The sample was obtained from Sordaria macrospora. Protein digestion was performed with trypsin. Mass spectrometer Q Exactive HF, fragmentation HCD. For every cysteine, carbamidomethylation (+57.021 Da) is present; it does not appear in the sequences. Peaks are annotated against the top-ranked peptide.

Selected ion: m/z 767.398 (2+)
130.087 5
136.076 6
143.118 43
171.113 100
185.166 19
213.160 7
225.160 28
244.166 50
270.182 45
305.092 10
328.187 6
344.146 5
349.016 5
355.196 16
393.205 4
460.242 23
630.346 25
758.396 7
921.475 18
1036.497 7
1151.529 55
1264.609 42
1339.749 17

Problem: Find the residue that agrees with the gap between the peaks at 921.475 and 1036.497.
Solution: The residue mass of aspartate (D) is 115.027, which matches the gap of 115.022.

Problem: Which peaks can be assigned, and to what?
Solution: 171.11 b2 | 1151.53 y10 | 244.17 y2 | 270.18 b3 | 143.12 a2 | 1264.61 y11 | 630.35 y6 | 460.24 y4 | 185.17 internal VL-CO | 921.48 y8 | 355.20 y3-H2O | 213.16 internal VL | 1036.50 y9 | 328.19 internal VLD | 136.08 imm(Y) | 130.09 y1-NH3 | 344.15 internal LDD

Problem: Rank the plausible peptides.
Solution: VAVLDDYQGISEPK [very strong, 99%]

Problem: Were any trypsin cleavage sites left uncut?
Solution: Missed cleavages: none.

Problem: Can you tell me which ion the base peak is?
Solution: m/z 171.113 is labelled b2, which refers to the first 2 residues (VA), charge 1+.